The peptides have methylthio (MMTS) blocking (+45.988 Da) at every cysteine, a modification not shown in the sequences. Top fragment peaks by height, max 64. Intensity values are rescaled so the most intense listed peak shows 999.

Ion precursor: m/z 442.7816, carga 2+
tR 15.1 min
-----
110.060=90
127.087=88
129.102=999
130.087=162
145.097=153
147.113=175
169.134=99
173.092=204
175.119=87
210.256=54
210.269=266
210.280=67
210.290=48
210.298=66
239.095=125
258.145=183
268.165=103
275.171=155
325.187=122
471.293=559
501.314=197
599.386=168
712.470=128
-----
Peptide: ATLKPVQK
Reliability: high, 99%
Precursor mass error: -0.5 ppm | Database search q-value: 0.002
Matched peaks: 129.102 (y1-H2O); 130.087 (y1-NH3); 145.097 (a2); 147.113 (y1); 173.092 (b2); 258.145 (y2-NH3); 268.165 (b3-H2O); 275.171 (y2); 325.187 (int PVQ); 471.293 (y4); 599.386 (y5); 712.470 (y6)

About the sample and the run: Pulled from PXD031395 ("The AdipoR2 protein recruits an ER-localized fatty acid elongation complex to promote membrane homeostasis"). Organisms in this study: Caenorhabditis elegans and Homo sapiens. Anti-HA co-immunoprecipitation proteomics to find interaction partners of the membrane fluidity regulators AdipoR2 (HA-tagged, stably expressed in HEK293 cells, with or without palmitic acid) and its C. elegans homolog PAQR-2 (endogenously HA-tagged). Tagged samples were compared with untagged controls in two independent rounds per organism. Sample conditions: material: whole worms; genotype: HA::PAQR-2 (endogenous tag); extract: anti-HA immunoprecipitate; method: Q Exactive HF, HCD. Proteins were cut into peptides with trypsin. For these spectra the fragmentation method was HCD.